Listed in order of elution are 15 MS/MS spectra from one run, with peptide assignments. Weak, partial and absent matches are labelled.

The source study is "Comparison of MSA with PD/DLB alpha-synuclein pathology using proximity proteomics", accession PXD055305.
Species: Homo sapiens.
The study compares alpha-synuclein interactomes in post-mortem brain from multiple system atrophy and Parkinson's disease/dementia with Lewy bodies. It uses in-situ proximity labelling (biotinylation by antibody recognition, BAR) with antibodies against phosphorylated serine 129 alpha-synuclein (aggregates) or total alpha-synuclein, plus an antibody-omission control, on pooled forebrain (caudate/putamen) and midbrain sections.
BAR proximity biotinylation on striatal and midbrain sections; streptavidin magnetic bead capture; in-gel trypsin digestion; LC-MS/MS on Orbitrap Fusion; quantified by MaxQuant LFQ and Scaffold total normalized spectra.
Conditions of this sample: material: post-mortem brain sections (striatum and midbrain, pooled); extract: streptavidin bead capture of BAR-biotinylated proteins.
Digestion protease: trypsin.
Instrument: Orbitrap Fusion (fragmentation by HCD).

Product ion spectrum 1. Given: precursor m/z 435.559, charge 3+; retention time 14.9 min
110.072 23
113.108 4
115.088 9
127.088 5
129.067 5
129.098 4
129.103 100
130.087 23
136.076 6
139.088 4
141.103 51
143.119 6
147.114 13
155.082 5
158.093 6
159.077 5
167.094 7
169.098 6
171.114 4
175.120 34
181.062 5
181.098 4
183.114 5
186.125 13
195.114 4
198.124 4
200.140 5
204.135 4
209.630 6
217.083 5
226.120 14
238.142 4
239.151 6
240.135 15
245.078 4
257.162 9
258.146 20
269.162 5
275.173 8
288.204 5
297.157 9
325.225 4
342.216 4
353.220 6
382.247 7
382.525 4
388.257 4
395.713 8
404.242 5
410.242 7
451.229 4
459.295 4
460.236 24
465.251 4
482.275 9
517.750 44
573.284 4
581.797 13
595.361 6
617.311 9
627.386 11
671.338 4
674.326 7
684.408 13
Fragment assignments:
* 175.120 = y(1) +R
* 209.630 = y(3)++ +SR
* 395.713 = y(6)++ +VSE[+57.0215]
* 460.236 = y(7)++ +E
* 517.750 = y(8)++ +D
* 581.797 = y(9)++ +K
* 617.311 = y(10)++ +A
* 158.093 = y(1)-NH3
* 674.326 = y(5)-NH3
* 451.229 = y(7)-H2O++
* 573.284 = y(9)-NH3++
* 127.088 = b(3)-H2O++
* 115.088 = a(2)
Suggested sequence: AAKDEVSE[+57.0215]SRR
Certainty: more likely than not

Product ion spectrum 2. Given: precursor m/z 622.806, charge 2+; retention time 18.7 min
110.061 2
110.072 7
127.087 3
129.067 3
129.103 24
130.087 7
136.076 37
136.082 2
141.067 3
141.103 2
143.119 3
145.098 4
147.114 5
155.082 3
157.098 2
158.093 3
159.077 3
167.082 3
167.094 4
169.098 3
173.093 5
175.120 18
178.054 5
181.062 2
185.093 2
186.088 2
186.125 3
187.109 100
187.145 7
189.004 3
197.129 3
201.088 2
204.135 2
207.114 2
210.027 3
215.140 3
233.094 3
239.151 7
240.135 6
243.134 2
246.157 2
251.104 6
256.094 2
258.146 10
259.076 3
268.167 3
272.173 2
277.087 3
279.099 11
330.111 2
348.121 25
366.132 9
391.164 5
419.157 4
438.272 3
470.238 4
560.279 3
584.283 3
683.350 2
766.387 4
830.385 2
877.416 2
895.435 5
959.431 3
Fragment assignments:
* 147.114 = y(1) +K
* 470.238 = y(3) +H[+57.0215]E
* 584.283 = y(4) +N
* 683.350 = y(5) +V
* 830.385 = y(6) +M[+15.9949]
* 959.431 = y(7) +E
* 173.093 = b(2) +AT
* 129.103 = y(1)-H2O
* 130.087 = y(1)-NH3
* 258.146 = y(2)-H2O
* 766.387 = y(6)-CH4SO
* 895.435 = y(7)-CH4SO
* 155.082 = b(2)-H2O
* 268.167 = b(3)-H2O
* 145.098 = a(2)
* 110.072 = H immonium
Suggested sequence: ATLEM[+15.9949]VNH[+57.0215]EK
Certainty: less likely

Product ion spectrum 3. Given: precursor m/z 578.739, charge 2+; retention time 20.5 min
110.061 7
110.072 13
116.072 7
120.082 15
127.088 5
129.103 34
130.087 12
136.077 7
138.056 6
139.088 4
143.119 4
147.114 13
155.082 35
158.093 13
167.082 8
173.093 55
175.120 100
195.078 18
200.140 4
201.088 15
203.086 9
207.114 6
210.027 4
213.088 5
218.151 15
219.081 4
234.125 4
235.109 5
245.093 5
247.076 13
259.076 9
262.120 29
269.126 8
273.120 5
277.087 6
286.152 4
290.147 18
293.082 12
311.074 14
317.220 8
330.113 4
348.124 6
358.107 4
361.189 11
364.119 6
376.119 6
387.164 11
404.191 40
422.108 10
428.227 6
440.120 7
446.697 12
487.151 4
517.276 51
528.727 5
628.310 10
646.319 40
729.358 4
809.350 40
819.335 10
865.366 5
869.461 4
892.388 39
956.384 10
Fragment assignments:
* 175.120 = y(1) +R
* 290.147 = y(2) +D
* 404.191 = y(3) +N
* 517.276 = y(4) +L
* 646.319 = y(5) +E
* 809.350 = y(6) +M[+31.9898]
* 956.384 = y(7) +M[+15.9949]
* 201.088 = b(2) +AE
* 348.124 = b(3) +M[+15.9949]
* 158.093 = y(1)-NH3
* 273.120 = y(2)-NH3
* 387.164 = y(3)-NH3
* 628.310 = y(5)-H2O
* 892.388 = y(7)-CH4SO
* 330.113 = b(3)-H2O
* 173.093 = a(2)
* 259.076 = EM[+15.9949]-H2O internal
* 277.087 = EM[+15.9949] internal
* 293.082 = M[+31.9898]E internal
* 311.074 = M[+15.9949]M[+31.9898] internal
* 422.108 = EM[+15.9949]M[+31.9898]-H2O internal
* 440.120 = EM[+15.9949]M[+31.9898] internal
Suggested sequence: AEM[+15.9949]M[+31.9898]ELNDR
Certainty: highly likely

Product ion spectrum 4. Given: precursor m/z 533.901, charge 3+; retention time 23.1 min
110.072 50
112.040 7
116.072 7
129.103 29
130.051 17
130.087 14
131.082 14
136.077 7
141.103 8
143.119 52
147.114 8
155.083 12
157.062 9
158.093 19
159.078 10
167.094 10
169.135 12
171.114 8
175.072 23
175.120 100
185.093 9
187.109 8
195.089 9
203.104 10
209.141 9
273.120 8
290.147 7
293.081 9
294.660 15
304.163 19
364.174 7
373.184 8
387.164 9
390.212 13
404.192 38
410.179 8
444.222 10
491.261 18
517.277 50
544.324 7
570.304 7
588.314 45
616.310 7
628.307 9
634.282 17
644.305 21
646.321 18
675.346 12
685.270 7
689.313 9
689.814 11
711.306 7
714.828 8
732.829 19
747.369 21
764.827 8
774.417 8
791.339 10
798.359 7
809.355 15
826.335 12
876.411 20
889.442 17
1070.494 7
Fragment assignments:
* 175.120 = y(1) +R
* 290.147 = y(2) +D
* 404.192 = y(3) +N
* 517.277 = y(4) +L
* 646.321 = y(5) +E
* 809.355 = y(6) +M[+31.9898]
* 764.827 = y(12)++
* 159.078 = b(2) +AS
* 444.222 = b(4) +ER
* 644.305 = b(6) +AE
* 791.339 = b(7) +M[+15.9949]
* 158.093 = y(1)-NH3
* 273.120 = y(2)-NH3
* 387.164 = y(3)-NH3
* 628.307 = y(5)-H2O
* 732.829 = y(12)-CH4SO++
* 131.082 = a(2)
* 616.310 = a(6)
* 373.184 = SER internal
Suggested sequence: ASERAEM[+15.9949]M[+31.9898]ELNDR
Certainty: highly likely

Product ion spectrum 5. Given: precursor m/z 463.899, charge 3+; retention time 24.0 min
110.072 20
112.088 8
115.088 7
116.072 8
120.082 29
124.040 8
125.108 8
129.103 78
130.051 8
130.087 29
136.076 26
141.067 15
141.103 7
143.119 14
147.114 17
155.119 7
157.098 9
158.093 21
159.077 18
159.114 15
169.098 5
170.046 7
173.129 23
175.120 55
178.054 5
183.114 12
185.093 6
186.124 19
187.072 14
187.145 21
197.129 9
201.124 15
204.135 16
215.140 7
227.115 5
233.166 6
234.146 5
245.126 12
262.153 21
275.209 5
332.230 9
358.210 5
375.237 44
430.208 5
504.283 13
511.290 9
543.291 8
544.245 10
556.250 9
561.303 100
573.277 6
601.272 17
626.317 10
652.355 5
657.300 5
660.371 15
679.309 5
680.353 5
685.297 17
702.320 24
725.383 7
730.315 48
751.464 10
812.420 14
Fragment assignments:
* 175.120 = y(1) +R
* 262.153 = y(2) +S
* 375.237 = y(3) +L
* 504.283 = y(4) +E
* 561.303 = y(5) +G
* 660.371 = y(6) +V
* 601.272 = b(6)
* 730.315 = b(7) +E
* 158.093 = y(1)-NH3
* 245.126 = y(2)-NH3
* 358.210 = y(3)-NH3
* 543.291 = y(5)-H2O
* 573.277 = a(6)
* 702.320 = a(7)
* 430.208 = SRGE internal
* 112.088 = R-NH3 immonium
Suggested sequence: [+57.0215]-GGSRGEEVGELSR
Certainty: about even
Alternative assignments: GGSRGE[+57.0215]EVGELSR [less likely]

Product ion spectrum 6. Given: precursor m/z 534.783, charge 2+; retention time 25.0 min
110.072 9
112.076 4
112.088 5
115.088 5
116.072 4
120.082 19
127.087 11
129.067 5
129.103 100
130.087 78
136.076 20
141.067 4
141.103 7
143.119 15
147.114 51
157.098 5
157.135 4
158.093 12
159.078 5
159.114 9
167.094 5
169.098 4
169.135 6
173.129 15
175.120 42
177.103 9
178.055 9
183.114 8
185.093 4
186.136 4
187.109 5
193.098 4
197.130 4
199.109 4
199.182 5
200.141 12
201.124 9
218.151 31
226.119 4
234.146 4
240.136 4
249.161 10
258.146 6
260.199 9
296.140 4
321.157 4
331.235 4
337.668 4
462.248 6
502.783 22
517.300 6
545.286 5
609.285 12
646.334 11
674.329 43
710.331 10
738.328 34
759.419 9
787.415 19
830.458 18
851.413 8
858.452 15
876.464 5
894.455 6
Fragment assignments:
* 147.114 = y(1) +K
* 218.151 = y(2) +A
* 331.235 = y(3) +L
* 462.248 = b(3) +[+57.0215]-RFT
* 609.285 = b(4) +M[+15.9949]
* 738.328 = b(5) +E
* 851.413 = b(6) +L
* 129.103 = y(1)-H2O
* 130.087 = y(1)-NH3
* 200.141 = y(2)-H2O
* 201.124 = y(2)-NH3
* 545.286 = b(4)-CH4SO
* 296.140 = b(4)-H2O++
* 674.329 = b(5)-CH4SO
* 787.415 = b(6)-CH4SO
* 858.452 = b(7)-CH4SO
* 186.136 = a(1)
* 710.331 = a(5)
* 502.783 = parent-CH4SO++
* 112.088 = R-NH3 immonium
* 120.082 = F immonium
Suggested sequence: [+57.0215]-RFTM[+15.9949]ELAK
Certainty: more likely than not

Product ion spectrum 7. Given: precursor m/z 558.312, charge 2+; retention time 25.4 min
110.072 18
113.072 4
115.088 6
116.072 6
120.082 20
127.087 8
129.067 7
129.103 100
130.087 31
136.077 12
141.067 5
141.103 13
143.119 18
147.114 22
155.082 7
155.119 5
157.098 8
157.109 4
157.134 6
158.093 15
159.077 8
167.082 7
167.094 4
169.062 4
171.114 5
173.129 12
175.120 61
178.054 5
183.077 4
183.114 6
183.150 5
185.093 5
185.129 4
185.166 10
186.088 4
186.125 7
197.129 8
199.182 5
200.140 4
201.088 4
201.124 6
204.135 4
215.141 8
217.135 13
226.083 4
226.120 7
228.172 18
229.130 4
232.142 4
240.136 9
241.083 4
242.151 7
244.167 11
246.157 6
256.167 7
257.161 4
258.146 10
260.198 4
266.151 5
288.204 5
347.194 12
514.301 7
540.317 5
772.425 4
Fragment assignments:
* 147.114 = y(1) +K
* 204.135 = y(2) +G
* 157.098 = b(1) +[+57.0215]-V
* 256.167 = b(2) +V
* 130.087 = y(1)-NH3
* 186.125 = y(2)-H2O
* 257.161 = y(3)-H2O
* 258.146 = y(3)-NH3
* 129.103 = a(1)
* 228.172 = a(2)
Suggested sequence: [+57.0215]-VVVVGDQSAGK
Certainty: less likely

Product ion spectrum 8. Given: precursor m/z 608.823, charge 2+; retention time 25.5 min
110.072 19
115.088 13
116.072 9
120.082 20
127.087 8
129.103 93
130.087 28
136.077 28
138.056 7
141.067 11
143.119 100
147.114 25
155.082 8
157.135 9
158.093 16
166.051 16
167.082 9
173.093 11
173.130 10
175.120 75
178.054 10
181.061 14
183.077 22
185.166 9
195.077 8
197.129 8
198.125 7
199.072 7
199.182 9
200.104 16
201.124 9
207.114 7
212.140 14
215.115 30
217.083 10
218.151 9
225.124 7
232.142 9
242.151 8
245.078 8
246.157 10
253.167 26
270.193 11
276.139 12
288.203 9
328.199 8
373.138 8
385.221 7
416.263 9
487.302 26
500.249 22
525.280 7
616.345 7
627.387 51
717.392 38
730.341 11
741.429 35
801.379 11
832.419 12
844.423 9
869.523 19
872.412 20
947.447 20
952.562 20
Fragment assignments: -
Suggested sequence: no reliable match

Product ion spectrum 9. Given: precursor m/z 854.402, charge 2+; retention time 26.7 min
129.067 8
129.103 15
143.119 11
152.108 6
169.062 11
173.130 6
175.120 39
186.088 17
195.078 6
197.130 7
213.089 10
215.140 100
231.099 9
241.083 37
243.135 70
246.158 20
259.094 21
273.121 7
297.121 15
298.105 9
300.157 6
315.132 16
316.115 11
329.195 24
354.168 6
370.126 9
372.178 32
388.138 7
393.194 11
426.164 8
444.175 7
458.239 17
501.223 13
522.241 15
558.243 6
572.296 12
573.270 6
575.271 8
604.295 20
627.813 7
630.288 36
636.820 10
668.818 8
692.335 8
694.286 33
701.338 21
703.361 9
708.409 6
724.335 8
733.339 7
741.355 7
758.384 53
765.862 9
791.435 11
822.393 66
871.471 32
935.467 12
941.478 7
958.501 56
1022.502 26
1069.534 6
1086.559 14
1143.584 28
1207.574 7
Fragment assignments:
* 175.120 = y(1) +R
* 246.158 = y(2) +A
* 393.194 = y(3) +M[+15.9949]
* 522.241 = y(4) +E
* 694.286 = y(5) +D[+57.0215]
* 935.467 = y(7) +LK
* 1022.502 = y(8) +S
* 1207.574 = y(10) +GQ
* 604.295 = y(10)++
* 668.818 = y(11)++ +E
* 733.339 = y(12)++ +E
* 243.135 = b(2) +LE
* 372.178 = b(3) +E
* 501.223 = b(4) +E
* 558.243 = b(5) +G
* 329.195 = y(3)-CH4SO
* 458.239 = y(4)-CH4SO
* 630.288 = y(5)-CH4SO
* 758.384 = y(6)-CH4SO
* 871.471 = y(7)-CH4SO
* 958.501 = y(8)-CH4SO
* 1086.559 = y(9)-CH4SO
* 1143.584 = y(10)-CH4SO
* 572.296 = y(10)-CH4SO++
* 636.820 = y(11)-CH4SO++
* 701.338 = y(12)-CH4SO++
* 724.335 = y(12)-H2O++
* 354.168 = b(3)-H2O
* 215.140 = a(2)
* 186.088 = GQ internal
* 231.099 = EE-CO internal
* 241.083 = EE-H2O internal
* 259.094 = EE internal
* 273.121 = GQS internal
* 297.121 = EGQ-H2O internal
* 298.105 = EEG-H2O internal
* 315.132 = EGQ internal
* 316.115 = EEG internal
* 370.126 = EEE-H2O internal
* 388.138 = EEE internal
* 444.175 = EEGQ internal
Suggested sequence: LEEEGQSLKD[+57.0215]EM[+15.9949]AR
Certainty: more likely than not

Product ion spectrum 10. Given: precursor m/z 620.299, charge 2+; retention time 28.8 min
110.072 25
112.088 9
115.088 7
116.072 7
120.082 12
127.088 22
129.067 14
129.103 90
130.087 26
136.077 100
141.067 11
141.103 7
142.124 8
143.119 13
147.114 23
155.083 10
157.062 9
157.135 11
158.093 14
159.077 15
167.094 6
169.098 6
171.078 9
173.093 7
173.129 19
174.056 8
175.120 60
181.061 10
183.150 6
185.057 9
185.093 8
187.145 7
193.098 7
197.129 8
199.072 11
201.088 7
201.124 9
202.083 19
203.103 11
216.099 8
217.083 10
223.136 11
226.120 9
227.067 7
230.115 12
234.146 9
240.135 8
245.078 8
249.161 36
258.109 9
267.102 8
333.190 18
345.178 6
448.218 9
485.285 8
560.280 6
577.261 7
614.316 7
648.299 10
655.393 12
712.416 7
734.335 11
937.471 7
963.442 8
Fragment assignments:
* 147.114 = y(1) +K
* 577.261 = y(5)
* 648.299 = y(6) +A
* 963.442 = y(9) +SEV
* 129.103 = y(1)-H2O
* 130.087 = y(1)-NH3
* 249.161 = a(2)
* 216.099 = ASG internal
* 136.077 = Y immonium
Suggested sequence: YLSEVASGD[+57.0215]NK
Certainty: less likely

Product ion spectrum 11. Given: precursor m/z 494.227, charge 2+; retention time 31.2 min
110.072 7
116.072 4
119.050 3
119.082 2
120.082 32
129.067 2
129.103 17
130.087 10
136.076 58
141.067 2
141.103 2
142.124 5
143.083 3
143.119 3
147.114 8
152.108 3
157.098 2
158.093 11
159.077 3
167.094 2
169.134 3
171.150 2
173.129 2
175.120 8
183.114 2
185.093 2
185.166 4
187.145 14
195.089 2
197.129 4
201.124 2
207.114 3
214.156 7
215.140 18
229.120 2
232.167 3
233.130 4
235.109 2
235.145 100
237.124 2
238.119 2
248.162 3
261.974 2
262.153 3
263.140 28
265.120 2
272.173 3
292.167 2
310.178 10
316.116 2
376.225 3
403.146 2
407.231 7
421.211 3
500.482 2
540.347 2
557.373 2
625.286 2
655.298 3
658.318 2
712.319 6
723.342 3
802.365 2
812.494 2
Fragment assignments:
* 147.114 = y(1) +K
* 310.178 = y(2) +Y
* 625.286 = y(4) +E[+57.0215]E
* 712.319 = y(5) +S
* 129.067 = b(2) +GA
* 129.103 = y(1)-H2O
* 130.087 = y(1)-NH3
* 292.167 = y(2)-H2O
* 421.211 = y(3)-H2O
* 403.146 = SE[+57.0215]E internal
* 120.082 = F immonium
* 136.076 = Y immonium
Suggested sequence: GAFSE[+57.0215]EYK
Certainty: about even
Alternative assignments: GAFSEE[+57.0215]YK [less likely]

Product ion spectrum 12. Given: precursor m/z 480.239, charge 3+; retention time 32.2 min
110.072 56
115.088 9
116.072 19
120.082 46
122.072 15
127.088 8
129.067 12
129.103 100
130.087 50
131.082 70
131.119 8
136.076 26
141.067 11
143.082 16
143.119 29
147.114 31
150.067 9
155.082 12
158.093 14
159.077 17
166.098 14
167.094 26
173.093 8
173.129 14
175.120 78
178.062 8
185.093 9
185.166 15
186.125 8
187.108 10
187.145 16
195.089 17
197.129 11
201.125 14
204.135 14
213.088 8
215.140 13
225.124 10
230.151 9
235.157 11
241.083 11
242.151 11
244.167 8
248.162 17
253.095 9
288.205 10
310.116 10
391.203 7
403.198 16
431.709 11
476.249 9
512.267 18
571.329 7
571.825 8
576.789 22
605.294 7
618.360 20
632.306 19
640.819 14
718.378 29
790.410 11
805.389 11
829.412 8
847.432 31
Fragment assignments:
* 175.120 = y(1) +R
* 391.203 = y(5)++
* 512.267 = y(7)++ +EI
* 576.789 = y(8)++ +E
* 640.819 = y(9)++ +Q
* 159.077 = b(2) +SA
* 158.093 = y(1)-NH3
* 632.306 = y(9)-NH3++
* 141.067 = b(2)-H2O
* 131.082 = a(2)
* 136.076 = Y immonium
Suggested sequence: SAQEEITE[+57.0215]YRR
Certainty: more likely than not
Alternative assignments: SAQEE[+57.0215]ITEYRR [less likely]

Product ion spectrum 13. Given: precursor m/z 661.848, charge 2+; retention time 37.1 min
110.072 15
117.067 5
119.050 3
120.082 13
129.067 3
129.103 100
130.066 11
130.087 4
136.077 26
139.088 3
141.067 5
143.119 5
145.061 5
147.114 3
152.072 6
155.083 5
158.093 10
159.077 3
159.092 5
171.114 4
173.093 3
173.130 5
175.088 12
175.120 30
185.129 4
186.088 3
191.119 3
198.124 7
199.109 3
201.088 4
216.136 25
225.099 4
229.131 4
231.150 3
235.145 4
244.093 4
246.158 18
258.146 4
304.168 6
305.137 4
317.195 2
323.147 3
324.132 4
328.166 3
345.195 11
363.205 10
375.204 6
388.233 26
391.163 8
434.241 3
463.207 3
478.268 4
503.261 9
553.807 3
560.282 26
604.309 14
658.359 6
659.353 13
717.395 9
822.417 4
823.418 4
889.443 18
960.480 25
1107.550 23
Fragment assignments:
* 175.120 = y(1) +R
* 246.158 = y(2) +A
* 317.195 = y(3) +A
* 388.233 = y(4) +A
* 503.261 = y(5) +D
* 604.309 = y(6) +T
* 717.395 = y(7) +L
* 889.443 = y(8) +D[+57.0215]
* 960.480 = y(9) +A
* 1107.550 = y(10) +F
* 216.136 = b(2) +SK
* 363.205 = b(3) +F
* 434.241 = b(4) +A
* 158.093 = y(1)-NH3
* 229.131 = y(2)-NH3
* 198.124 = b(2)-H2O
* 199.109 = b(2)-NH3
* 345.195 = b(3)-H2O
* 244.093 = AD[+57.0215] internal
* 391.163 = FAD[+57.0215] internal
* 120.082 = F immonium
Suggested sequence: SKFAD[+57.0215]LTDAAAR
Certainty: highly likely

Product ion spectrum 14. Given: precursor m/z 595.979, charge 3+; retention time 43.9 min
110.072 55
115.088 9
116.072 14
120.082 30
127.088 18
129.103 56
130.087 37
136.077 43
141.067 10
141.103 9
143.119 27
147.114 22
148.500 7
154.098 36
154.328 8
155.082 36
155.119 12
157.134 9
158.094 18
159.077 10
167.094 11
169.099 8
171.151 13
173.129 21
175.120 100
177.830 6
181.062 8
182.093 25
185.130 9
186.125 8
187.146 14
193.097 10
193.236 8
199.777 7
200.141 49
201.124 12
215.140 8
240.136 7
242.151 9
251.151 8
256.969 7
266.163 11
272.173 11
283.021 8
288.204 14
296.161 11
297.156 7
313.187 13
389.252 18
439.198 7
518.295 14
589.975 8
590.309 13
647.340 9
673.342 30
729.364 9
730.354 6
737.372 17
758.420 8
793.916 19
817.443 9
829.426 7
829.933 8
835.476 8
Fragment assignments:
* 175.120 = y(1) +R
* 288.204 = y(2) +L
* 389.252 = y(3) +T
* 518.295 = y(4) +E
* 647.340 = y(5) +E
* 817.443 = y(7) +GL
* 673.342 = y(11)++
* 737.372 = y(12)++ +Q
* 793.916 = y(13)++ +L
* 829.426 = y(14)++ +A
* 313.187 = b(3) +QAL
* 158.094 = y(1)-NH3
* 186.125 = y(3)-H2O++
* 182.093 = b(2)-H2O
* 296.161 = b(3)-NH3
* 589.975 = parent-H2O+++
* 590.309 = parent-NH3+++
* 829.933 = y(14)++ 13C
Suggested sequence: QALQGE[+57.0215]REGLEETLR
Certainty: less likely
Alternative assignments: QALQGERE[+57.0215]GLEETLR [less likely]

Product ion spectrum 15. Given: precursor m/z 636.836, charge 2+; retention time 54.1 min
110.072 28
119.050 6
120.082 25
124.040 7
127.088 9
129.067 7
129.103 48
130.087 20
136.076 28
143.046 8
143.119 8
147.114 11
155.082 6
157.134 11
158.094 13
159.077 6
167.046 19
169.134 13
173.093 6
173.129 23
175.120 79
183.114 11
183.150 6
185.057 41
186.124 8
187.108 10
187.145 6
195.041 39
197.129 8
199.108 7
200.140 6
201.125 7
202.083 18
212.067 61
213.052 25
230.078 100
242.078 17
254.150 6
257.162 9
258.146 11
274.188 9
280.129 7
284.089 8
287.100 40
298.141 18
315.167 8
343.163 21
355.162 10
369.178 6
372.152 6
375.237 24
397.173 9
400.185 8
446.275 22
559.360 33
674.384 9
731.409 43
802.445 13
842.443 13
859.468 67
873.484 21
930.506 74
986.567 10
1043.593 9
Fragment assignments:
* 175.120 = y(1) +R
* 274.188 = y(2) +V
* 375.237 = y(3) +T
* 446.275 = y(4) +A
* 559.360 = y(5) +L
* 731.409 = y(6) +D[+57.0215]
* 859.468 = y(7) +Q
* 930.506 = y(8) +A
* 1043.593 = y(9) +L
* 230.078 = b(2) +DN
* 343.163 = b(3) +L
* 158.094 = y(1)-NH3
* 257.162 = y(2)-NH3
* 842.443 = y(7)-NH3
* 212.067 = b(2)-H2O
* 213.052 = b(2)-NH3
* 397.173 = b(4)-NH3
* 202.083 = a(2)
* 315.167 = a(3)
* 155.082 = AT-H2O internal
* 173.093 = AT internal
* 173.129 = TV-CO internal
* 183.114 = TV-H2O internal
* 201.125 = TV internal
* 372.152 = AQD[+57.0215] internal
Suggested sequence: DNLAQD[+57.0215]LATVR
Certainty: more likely than not